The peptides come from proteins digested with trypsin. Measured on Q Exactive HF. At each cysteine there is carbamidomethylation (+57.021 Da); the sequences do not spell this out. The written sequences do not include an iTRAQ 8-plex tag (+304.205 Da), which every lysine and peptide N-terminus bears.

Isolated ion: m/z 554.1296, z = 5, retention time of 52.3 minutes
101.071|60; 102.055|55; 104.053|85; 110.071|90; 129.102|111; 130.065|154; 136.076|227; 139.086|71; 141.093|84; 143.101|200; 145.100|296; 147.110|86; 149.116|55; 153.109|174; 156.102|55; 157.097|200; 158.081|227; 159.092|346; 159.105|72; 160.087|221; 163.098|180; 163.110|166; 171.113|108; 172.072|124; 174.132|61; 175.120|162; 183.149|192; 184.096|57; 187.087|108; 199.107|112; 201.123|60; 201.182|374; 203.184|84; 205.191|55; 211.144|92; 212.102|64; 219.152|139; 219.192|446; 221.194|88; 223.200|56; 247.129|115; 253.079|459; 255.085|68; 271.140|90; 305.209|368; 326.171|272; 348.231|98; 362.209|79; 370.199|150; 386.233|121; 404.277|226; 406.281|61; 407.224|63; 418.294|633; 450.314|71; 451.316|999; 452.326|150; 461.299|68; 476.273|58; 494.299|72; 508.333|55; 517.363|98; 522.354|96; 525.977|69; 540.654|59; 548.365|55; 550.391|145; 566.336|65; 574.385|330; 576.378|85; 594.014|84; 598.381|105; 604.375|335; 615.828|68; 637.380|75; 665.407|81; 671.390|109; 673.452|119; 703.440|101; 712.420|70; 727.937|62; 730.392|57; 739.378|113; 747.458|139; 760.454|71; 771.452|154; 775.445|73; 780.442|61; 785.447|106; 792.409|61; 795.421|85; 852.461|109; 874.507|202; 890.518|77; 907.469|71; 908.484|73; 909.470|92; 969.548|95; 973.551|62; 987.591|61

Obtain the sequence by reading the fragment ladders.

The precursor is at m/z 554.1296, its charge is 5+, and its neutral mass is 2765.612 Da.

y ladder as read from the C-terminus, with water plus a proton (19.018) as the base:
y1 451.316: +432.298 = K(+304.21)
y2 550.391: +99.075 = V
y3 665.407: +115.016 = D
y4 780.442: +115.035 = D
y5 909.470: +129.028 = E
Gap between the last y ion and the whole peptide (MH+): 1857.15 = an unresolved gap

In the b series, reading runs from the N-terminus and begins at a proton (1.007):
b1 418.294: +417.287 = L/I with the terminal +304.21
b2 604.375: +186.081 = W
b3 703.440: +99.065 = V
b4 760.454: +57.014 = G
b5 874.507: +114.053 = N
b6 987.591: +113.084 = L/I

Given the precursor mass, the b ion at 987.591 and the y ion at 909.470 break bonds that are 870.57 apart: an unresolved gap

Partial sequence: LWVGNL<gap 870.57>EDDVK. Read L as L or I.

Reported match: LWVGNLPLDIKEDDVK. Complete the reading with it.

PLDIK(itraq8) weighs 870.548, for the gap of 870.57.
Calculated mass 2765.610 Da; observed 2765.612 Da.

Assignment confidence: 0.99
Annotation: 102.055 [imm. E], 159.092 [imm. W], 271.140 [VGN internal], 326.171 [PLD internal], 418.294 [b1], 451.316 [y1], 550.391 [y2], 576.378 [a2], 594.014 [y10³⁺], 604.375 [b2], 665.407 [y3], 671.390 [y6²⁺], 703.440 [b3], 727.937 [y7²⁺], 760.454 [b4], 780.442 [y4], 785.447 [y8²⁺], 874.507 [b5], 890.518 [y10²⁺], 909.470 [y5], 987.591 [b6]